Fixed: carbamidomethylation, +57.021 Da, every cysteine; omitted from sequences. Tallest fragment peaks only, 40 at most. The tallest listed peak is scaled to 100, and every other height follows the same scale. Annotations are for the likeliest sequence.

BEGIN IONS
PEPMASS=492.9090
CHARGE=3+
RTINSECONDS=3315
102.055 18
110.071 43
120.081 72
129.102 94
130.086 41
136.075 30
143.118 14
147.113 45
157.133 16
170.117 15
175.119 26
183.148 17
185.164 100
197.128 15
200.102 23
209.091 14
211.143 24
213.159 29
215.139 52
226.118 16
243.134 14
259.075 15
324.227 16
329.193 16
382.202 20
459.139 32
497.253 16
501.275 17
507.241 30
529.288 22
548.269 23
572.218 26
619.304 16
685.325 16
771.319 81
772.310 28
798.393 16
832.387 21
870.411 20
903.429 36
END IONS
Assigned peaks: [(147.113, "y1"), (548.269, "y5"), (685.325, "y6"), (832.387, "y7"), (903.429, "y8"), (243.134, "b2"), (129.102, "y1-H2O"), (130.086, "y1-NH3"), (215.139, "a2"), (102.055, "E immonium"), (110.071, "H immonium"), (120.081, "F immonium")]
Plausible peptides: {"LEM(+15.99)AIAFHSNAEK": 0.99}
Mods: oxidation on M3
Elemental formula: C64H101N17O21S
Theoretical neutral mass: 1475.7079 Da
Backbone bonds with an ion: 6 of 12
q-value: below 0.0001
From protein: SEC14 domain and spectrin repeat-containing protein 1 (Sestd1, Q80UK0)
Organism: Mus musculus
Order not shown by the fragments: L1-E2, M3-I5, S9-E12

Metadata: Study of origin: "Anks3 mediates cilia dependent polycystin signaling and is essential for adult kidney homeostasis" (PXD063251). Origin (species): Mus musculus. Sample details: strain: Pkd1 flox/flox; Pax8rtTA; TetOCre; material: primary kidney cell culture; extract: anti-Anks3 immunoprecipitate, 75 kDa gel band. Digested with trypsin. The peptides were measured on Q Exactive Plus.